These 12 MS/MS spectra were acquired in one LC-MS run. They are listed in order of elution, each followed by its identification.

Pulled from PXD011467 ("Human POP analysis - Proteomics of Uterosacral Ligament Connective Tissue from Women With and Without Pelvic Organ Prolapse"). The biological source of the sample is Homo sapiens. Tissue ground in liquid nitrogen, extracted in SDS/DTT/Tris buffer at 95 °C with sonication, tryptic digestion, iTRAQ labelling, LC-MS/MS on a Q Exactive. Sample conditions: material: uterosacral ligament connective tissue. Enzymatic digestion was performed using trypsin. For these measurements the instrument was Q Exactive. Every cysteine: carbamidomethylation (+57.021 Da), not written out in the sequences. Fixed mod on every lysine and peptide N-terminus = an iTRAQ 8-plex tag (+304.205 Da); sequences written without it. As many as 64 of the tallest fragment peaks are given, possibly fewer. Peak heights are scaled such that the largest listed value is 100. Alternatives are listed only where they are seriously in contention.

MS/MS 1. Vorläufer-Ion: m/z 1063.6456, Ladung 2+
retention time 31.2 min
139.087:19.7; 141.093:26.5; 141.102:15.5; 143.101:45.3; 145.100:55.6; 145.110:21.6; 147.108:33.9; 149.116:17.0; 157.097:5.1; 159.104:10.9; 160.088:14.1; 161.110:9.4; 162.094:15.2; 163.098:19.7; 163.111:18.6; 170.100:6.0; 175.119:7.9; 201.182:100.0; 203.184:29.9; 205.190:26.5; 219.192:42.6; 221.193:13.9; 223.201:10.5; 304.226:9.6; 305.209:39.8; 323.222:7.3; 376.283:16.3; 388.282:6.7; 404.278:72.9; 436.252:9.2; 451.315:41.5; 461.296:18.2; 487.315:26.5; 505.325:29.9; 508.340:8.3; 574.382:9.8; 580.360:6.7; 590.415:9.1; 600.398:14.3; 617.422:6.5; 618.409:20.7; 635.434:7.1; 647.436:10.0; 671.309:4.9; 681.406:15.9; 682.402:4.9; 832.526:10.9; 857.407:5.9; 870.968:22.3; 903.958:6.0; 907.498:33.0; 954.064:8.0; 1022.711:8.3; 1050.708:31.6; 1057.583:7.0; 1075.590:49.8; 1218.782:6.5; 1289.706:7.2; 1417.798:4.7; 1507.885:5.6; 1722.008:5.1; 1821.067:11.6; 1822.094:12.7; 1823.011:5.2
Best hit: VTIKPAPETEK with an M+1 precursor (very high)
Mods: only the fixed ones
Chemical formula: C75[13C]21H165N22[15N]3O27
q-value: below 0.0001
Protein: Complement C3 (C3, P01024)
Annotation: 404.278: b1; 1075.590: y7; 451.315: y1; 305.209: cleaved tag; 907.498: y5; 1050.708: b4; 505.325: b2; 487.315: b2-18; 618.409: b3; 376.283: a1; 681.406: y3; 600.398: b3-18; 647.436: int. TIK; 574.382: b5^2+; 590.415: a3; 1022.711: a4; 1057.583: y7-18; 580.360: y2; 1507.885: y8; 1722.008: y10

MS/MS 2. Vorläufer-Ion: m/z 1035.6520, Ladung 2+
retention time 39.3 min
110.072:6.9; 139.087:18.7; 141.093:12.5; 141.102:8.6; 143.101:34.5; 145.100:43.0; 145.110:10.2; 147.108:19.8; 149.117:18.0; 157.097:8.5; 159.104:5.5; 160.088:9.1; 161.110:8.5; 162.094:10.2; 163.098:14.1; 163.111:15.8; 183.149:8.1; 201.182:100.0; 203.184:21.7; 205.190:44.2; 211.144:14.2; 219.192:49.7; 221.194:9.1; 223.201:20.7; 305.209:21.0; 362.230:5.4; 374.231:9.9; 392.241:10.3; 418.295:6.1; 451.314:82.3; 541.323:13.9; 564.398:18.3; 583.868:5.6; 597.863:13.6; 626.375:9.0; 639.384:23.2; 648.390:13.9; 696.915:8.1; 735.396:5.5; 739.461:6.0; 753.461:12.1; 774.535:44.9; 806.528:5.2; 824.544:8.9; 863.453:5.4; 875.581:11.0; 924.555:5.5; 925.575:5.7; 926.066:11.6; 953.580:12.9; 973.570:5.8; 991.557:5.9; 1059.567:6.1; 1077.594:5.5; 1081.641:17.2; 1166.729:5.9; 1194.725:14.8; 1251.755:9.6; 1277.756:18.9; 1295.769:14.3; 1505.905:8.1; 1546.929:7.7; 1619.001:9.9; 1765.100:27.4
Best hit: SKEQLTPLIK with an M+1 precursor (very high)
Mods: only the fixed ones
Chemical formula: C73[13C]21H165N22[15N]3O25
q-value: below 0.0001
Protein: Apolipoprotein A-II (APOA2, P02652)
Annotation: 451.314: y1; 774.535: y4; 639.384: b6-18^2+; 305.209: cleaved tag; 1277.756: b6-18; 564.398: y2; 1081.641: b4; 1194.725: b5; 1295.769: b6; 648.390: b6^2+; 597.863: b5^2+; 953.580: b3; 753.461: b8^2+; 875.581: y5; 392.241: b1; 1619.001: b9; 824.544: b2; 696.915: b7^2+; 1505.905: b8; 1166.729: a5; 806.528: b2-18

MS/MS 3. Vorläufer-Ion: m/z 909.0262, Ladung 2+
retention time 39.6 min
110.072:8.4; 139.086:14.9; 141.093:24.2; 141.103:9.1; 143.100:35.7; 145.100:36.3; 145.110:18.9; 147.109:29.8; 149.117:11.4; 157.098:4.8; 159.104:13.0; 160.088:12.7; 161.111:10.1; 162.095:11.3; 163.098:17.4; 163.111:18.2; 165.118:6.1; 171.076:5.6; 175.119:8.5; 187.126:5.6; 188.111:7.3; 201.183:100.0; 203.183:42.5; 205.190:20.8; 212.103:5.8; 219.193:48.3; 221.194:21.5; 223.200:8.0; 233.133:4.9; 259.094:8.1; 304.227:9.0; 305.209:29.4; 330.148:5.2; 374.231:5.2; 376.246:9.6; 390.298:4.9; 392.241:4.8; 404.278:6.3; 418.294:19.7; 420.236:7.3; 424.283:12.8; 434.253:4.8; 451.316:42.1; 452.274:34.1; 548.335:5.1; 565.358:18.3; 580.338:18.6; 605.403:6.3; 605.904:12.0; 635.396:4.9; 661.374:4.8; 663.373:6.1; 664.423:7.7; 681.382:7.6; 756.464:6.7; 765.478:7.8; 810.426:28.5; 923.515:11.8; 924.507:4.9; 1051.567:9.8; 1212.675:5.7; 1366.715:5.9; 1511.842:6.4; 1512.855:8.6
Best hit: FQTEIQTVNK with an M+1 precursor (very high)
Mods: only the fixed ones
Chemical formula: C67[13C]14H134N20[15N]2O24
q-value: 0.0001
Protein: Aspartate--tRNA ligase, cytoplasmic (DARS1, P14868)
Annotation: 451.316: y1; 452.274: b1; 305.209: cleaved tag; 810.426: b4; 580.338: b2; 565.358: y2; 424.283: a1; 923.515: b5; 1051.567: b6; 765.478: y4; 664.423: y3; 681.382: b3; 663.373: b3-18; 548.335: y2-17

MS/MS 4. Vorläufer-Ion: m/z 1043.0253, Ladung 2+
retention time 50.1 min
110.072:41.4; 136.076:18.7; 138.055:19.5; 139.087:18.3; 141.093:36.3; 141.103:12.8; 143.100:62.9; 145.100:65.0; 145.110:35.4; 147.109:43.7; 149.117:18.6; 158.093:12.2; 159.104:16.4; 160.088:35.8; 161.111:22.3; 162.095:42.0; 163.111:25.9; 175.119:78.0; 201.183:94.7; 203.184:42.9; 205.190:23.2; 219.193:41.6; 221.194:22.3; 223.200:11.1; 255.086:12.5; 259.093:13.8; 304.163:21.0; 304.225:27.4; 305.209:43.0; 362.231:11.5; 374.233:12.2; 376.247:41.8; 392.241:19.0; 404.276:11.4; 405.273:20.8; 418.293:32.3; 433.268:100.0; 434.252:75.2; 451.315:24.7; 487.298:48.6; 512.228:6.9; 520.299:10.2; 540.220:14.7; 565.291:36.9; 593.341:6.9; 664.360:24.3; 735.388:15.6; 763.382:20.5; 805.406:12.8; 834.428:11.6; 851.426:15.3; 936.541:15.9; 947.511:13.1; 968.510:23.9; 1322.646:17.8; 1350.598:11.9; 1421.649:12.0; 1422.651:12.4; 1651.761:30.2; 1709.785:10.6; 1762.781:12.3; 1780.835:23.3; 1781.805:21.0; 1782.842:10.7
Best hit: ASGAGDALFGEGTTLEER (high)
Mods: only the fixed ones
Chemical formula: C81[13C]7H141N24[15N]O33
Error: +1.5 ppm
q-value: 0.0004
Protein: Collagen alpha-1(XII) chain (COL12A1, Q99715)
Annotation: 175.119: y1; 305.209: cleaved tag; 376.247: b1; 304.163: y2; 763.382: b6; 1322.646: y12; 735.388: a6; 947.511: b8; 805.406: y7; 158.093: y1-17; 834.428: b7; 1709.785: y17; 520.299: b3

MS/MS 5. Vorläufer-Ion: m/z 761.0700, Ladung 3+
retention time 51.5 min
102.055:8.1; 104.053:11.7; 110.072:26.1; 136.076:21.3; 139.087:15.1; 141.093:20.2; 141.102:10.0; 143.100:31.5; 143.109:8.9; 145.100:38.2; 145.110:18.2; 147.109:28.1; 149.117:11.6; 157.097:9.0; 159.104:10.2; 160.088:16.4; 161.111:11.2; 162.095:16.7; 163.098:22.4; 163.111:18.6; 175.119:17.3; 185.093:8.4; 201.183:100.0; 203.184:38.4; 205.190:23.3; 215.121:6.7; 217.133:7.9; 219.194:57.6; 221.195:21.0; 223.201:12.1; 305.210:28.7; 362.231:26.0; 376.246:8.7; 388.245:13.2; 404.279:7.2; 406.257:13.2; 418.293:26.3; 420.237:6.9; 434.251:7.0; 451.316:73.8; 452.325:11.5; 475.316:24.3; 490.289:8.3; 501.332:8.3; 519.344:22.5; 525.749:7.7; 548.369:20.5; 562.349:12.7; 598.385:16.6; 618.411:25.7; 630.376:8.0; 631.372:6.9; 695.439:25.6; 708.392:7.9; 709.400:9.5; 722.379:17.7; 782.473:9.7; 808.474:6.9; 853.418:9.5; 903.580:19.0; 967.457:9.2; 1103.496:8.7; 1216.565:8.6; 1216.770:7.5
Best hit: GISCMNTTLSESPFK with an M+1 precursor (very high)
Mods: only the fixed ones
Chemical formula: C84[13C]14H162N24[15N]2O31S2
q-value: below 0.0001
Protein: Inorganic pyrophosphatase (PPA1, Q15181)
Annotation: 451.316: y1; 305.210: cleaved tag; 362.231: b1; 695.439: y3; 475.316: b2; 722.379: b4; 598.385: y2; 562.349: b3; 104.053: imm. M; 782.473: y4; 853.418: b5; 967.457: b6; 102.055: imm. E

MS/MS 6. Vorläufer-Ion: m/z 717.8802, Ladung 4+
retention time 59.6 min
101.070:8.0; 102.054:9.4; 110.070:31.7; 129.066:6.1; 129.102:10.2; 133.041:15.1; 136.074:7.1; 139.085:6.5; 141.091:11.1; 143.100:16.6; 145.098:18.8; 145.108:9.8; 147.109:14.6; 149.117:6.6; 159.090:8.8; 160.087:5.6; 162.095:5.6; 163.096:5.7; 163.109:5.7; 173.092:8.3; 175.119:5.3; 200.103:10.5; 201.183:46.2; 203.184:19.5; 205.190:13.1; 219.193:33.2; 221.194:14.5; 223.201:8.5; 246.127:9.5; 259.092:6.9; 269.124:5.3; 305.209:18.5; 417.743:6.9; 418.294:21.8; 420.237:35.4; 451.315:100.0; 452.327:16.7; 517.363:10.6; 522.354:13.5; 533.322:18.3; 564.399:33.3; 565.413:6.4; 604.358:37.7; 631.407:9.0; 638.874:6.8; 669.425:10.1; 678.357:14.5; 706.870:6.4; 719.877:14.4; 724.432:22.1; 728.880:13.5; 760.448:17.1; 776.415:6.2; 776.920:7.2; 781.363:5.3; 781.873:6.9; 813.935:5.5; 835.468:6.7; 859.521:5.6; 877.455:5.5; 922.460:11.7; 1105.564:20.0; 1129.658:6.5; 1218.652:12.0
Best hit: DLALSEGDIHTLGCGVAQCLK with an M+3 precursor (high)
Mods: only the fixed ones
Chemical formula: C108[13C]14H205N33[15N]2O39S2
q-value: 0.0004
Protein: Integrin alpha-V (ITGAV, P06756)
Annotation: 451.315: y1; 604.358: b3; 420.237: b1; 564.399: y2; 110.070: imm. H; 724.432: y3; 1105.564: b8; 533.322: b2; 133.041: imm. C(cam); 678.357: b10^2+; 719.877: b11-18^2+; 728.880: b11^2+; 1218.652: b9; 922.460: b15^2+; 200.103: int. AQ; 102.054: imm. E; 101.070: imm. Q; 776.920: b12-18^2+ 13C; 835.468: y4-17; 776.415: b12-18^2+; 813.935: b13^2+

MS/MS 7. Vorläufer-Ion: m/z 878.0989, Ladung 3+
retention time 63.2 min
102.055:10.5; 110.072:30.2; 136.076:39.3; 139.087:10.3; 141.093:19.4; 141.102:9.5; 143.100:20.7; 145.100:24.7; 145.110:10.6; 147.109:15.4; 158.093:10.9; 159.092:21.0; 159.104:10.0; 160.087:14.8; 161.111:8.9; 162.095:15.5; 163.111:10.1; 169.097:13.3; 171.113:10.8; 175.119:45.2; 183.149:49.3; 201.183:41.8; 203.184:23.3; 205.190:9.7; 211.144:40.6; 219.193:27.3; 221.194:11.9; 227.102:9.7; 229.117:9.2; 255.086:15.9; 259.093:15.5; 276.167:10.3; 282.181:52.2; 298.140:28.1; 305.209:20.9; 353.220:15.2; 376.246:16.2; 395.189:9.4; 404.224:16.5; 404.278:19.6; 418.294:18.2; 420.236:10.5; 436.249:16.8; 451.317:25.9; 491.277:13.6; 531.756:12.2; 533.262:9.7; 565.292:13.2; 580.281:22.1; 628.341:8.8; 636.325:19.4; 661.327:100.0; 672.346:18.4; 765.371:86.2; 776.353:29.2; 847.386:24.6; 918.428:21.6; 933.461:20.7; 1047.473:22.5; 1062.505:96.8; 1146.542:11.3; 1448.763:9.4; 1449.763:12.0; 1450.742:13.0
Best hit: MEAEPAEPLAAAVEAAN[+0.9840]GAEQTR with an M+1 precursor (high)
Mods: deamidation on N17
Chemical formula: C103[13C]7H179N30[15N]O41S
Protein: Smoothelin (SMTN, P53814)
Annotation: 661.327: y6; 1062.505: b7; 765.371: b4; 282.181: int. PLA; 175.119: y1; 776.353: y7; 298.140: int. AEP; 847.386: y8; 1047.473: y10; 918.428: y9; 933.461: b6; 636.325: b3; 436.249: b1; 404.224: y3; 353.220: int. PLAA; 565.292: b2; 1146.542: y11; 158.093: y1-17; 102.055: imm. E; 276.167: y2; 533.262: y4; 395.189: int. PAEP

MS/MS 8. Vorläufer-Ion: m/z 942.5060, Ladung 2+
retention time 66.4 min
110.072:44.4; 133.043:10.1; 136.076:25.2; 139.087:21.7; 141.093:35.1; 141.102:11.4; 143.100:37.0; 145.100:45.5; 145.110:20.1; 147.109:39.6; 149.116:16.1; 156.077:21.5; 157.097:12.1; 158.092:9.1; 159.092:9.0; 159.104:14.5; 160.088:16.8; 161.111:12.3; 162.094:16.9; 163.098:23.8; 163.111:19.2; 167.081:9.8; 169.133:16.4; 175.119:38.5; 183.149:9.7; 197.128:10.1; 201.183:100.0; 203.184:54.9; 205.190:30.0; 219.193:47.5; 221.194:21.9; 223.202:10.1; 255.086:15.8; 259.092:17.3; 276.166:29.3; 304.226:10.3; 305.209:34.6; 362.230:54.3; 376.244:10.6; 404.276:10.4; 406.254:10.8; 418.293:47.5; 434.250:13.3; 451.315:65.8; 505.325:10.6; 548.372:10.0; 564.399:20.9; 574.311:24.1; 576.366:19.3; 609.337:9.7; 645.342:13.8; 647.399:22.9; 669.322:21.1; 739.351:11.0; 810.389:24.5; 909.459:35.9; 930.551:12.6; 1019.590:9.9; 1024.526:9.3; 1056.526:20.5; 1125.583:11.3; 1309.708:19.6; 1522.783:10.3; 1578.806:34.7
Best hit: GPDALTLLEYTETR with an M+1 precursor (very high)
Mods: only the fixed ones
Chemical formula: C76[13C]7H135N20[15N]O28
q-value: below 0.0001
Protein: CDK5 regulatory subunit-associated protein 3 (CDK5RAP3, Q96JB5)
Annotation: 362.230: b1; 175.119: y1; 305.209: cleaved tag; 276.166: y2; 136.076: imm. Y; 574.311: b3; 669.322: y5; 1309.708: y11; 645.342: b4; 1125.583: y9; 1024.526: y8; 158.092: y1-17

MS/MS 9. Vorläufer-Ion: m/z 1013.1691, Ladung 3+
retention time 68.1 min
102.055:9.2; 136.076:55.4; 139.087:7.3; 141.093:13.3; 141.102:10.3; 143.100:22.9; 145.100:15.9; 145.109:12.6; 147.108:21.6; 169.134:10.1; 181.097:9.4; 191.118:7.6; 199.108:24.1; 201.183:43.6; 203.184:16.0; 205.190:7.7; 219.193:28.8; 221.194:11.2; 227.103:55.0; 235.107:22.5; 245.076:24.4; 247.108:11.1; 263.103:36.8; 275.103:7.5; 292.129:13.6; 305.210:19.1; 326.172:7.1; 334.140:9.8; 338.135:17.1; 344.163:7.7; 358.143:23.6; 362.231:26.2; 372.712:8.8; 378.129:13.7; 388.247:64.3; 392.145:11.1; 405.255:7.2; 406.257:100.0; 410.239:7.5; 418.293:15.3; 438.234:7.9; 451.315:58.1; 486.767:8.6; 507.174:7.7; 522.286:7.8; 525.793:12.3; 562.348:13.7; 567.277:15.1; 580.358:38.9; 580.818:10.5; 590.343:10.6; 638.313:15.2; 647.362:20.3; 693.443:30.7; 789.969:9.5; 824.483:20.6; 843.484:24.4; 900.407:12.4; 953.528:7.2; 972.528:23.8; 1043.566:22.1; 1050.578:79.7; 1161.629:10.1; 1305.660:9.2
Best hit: TPSGPVEAFDFDEYQPEMLEK (very high)
Mods: only the fixed ones
Chemical formula: C123[13C]14H205N29[15N]2O44S
Error: -1.1 ppm
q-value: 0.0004
Protein: Collagen alpha-3(VI) chain (COL6A3, P12111)
Annotation: 406.257: b1; 1050.578: y6; 451.315: y1; 136.076: imm. Y; 227.103: int. PE; 580.358: y2; 263.103: int. FD; 693.443: y3; 843.484: b6; 245.076: int. DE; 199.108: int. PE-28; 972.528: b7; 358.143: int. PEM; 235.107: int. FD-28; 1043.566: b8; 824.483: y4; 647.362: b4; 305.210: cleaved tag; 567.277: int. PSGPVE; 378.129: int. DFD; 562.348: a3; 292.129: int. YQ; 525.793: y6^2+; 392.145: int. FDE; 590.343: b3; 580.818: y7-18^2+; 334.140: int. AFD; 1305.660: b10; 102.055: imm. E; 438.234: int. PSGPV; 507.174: int. DFDE; 953.528: y5; 326.172: int. PVE

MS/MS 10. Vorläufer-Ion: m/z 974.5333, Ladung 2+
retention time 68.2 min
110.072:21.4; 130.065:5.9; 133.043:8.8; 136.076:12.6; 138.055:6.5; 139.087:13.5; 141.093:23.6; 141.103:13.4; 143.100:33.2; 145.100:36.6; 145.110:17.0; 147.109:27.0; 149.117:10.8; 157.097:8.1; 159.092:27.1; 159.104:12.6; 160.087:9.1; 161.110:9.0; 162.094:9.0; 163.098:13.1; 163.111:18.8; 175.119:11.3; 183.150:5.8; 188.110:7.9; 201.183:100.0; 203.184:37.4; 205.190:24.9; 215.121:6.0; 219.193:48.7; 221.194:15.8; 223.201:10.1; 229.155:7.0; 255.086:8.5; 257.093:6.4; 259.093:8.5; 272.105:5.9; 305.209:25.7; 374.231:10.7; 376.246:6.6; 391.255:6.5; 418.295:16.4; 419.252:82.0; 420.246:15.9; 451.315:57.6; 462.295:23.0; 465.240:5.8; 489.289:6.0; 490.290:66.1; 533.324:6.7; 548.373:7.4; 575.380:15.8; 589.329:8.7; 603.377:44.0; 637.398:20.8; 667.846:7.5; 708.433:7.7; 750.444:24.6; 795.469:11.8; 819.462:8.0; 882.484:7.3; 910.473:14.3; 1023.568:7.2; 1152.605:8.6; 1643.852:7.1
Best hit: NALFCLESAWK with an M+1 precursor (very high)
Mods: only the fixed ones
Chemical formula: C75[13C]14H139N21[15N]2O23S
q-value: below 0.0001
Protein: Alpha-2-macroglobulin (A2M, P01023)
Annotation: 419.252: b1; 490.290: b2; 451.315: y1; 603.377: b3; 159.092: imm. W; 750.444: b4; 462.295: a2; 637.398: y2; 575.380: a3; 910.473: b5; 795.469: y4; 133.043: imm. C(cam); 1152.605: b7; 708.433: y3; 882.484: a5; 1023.568: b6; 391.255: a1

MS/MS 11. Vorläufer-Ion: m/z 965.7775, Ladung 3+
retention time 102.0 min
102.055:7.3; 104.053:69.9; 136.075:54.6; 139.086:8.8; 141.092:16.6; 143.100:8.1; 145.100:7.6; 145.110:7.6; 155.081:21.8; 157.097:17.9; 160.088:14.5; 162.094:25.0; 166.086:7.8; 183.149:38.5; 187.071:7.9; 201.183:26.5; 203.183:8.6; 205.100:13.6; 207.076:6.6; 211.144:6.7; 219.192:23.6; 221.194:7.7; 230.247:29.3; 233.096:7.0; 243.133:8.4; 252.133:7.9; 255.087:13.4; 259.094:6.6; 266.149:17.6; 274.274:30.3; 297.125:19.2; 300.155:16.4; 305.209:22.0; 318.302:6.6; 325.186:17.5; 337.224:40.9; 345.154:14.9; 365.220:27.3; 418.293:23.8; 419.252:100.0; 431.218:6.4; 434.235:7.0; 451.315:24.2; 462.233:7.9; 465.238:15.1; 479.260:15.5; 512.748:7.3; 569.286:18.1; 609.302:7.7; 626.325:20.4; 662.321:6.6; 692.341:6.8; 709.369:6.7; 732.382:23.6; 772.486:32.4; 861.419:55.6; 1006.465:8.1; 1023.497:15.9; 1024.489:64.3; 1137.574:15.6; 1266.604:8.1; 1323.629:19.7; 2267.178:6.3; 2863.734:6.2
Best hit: NPTDEYLEGMMSEAPGPINFTMF (high)
Mods: only the fixed ones
Chemical formula: C121[13C]7H191N28[15N]O41S3
Error: -0.4 ppm
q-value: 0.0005
Protein: Myosin regulatory light polypeptide 9 (MYL9, P24844)
Annotation: 419.252: b1; 104.053: imm. M; 1024.489: b6; 861.419: b5; 136.075: imm. Y; 365.220: int. PGPI; 732.382: b4; 626.325: int. PGPINF; 1323.629: b9; 297.125: y2; 325.186: int. PIN; 300.155: int. LEG; 1023.497: y9; 1137.574: b7; 479.260: int. PGPIN; 1266.604: b8; 1006.465: b6-18; 252.133: int. PGP; 166.086: y1; 102.055: imm. E

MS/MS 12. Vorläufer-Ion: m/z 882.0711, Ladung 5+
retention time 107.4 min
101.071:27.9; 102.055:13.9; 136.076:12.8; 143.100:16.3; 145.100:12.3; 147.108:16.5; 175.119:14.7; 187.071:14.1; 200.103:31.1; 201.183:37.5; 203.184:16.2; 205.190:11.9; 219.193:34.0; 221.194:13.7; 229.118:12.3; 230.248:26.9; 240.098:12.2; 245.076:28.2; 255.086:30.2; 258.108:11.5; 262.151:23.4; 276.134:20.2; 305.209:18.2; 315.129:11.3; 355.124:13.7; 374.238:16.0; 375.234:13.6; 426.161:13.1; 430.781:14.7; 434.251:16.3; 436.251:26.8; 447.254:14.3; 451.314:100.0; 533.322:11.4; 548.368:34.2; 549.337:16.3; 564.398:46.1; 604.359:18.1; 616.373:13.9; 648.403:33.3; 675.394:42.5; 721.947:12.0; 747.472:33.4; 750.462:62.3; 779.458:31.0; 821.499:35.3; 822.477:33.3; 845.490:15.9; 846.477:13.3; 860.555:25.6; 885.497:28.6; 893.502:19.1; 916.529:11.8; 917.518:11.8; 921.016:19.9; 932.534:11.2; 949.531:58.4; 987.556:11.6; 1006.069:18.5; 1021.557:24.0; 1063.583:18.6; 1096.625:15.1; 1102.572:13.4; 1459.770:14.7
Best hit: MLVVLLQANRDPDAGIDEAQVEQDAQALFQAGELK with an M+2 precursor (high)
Mods: only the fixed ones
Chemical formula: C178[13C]14H315N51[15N]2O62S
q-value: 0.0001
Protein: Annexin A5 (ANXA5, P08758)
Annotation: 451.314: y1; 750.462: y4; 949.531: b15^2+; 564.398: y2; 821.499: y5; 747.472: b4; 648.403: b3; 200.103: int. QA; 779.458: b11^2+; 885.497: b13^2+; 245.076: int. DE; 101.071: imm. Q; 436.251: b1; 860.555: b5; 276.134: int. FQ; 921.016: b14^2+; 1063.583: b17^2+; 1006.069: b16^2+; 305.209: cleaved tag; 549.337: b2; 1096.625: y7; 187.071: int. DA; 102.055: imm. E; 229.118: int. ID; 240.098: int. EQ-18; 721.947: b10^2+; 258.108: int. EQ; 315.129: int. QDA; 932.534: y6-17